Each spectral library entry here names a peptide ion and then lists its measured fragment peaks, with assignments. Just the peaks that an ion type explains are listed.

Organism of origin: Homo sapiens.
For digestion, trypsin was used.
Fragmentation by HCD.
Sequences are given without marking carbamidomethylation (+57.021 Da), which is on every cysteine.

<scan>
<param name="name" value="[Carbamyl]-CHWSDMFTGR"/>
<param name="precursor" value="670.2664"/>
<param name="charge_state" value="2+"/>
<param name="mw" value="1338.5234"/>
<mz>296.149 324.144 341.102 480.255 527.180 568.749 611.295 661.755 726.320 813.353 999.430 1136.491</mz>
<i>0.078 0.106 0.468 0.062 0.074 0.624 0.308 0.305 0.170 0.909 1.000 0.084</i>
<ion>"HW-CO internal" "HW internal" "b2" "y4" "b3" "y9++" "y5" "precursor-NH3++" "y6" "y7" "y8" "y9"</ion>
</scan>
Confidence: 99%

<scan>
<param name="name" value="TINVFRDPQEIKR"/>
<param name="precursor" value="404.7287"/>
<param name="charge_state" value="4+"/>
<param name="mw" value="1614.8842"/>
<mz>101.071 102.055 120.081 175.119 186.123 187.144 214.118 215.138 228.133 303.214 385.728 416.298 419.201 518.270 521.291 545.340 586.314 594.827 644.366 673.403 770.452</mz>
<i>0.182 0.076 0.238 0.311 0.397 1.000 0.048 0.057 0.062 0.086 0.210 0.145 0.075 0.044 0.055 0.167 0.084 0.485 0.144 0.081 0.142</i>
<ion>"Imm-Q" "Imm-E" "Imm-F" "y1" "NV-CO internal" "a2" "NV internal" "b2" "IN internal" "y2" "y6++" "y3" "FRD internal" "VFRD internal" "y8++" "y4" "y9-NH3++" "y9++" "y10++" "y5" "y6"</ion>
</scan>
Confidence: 99%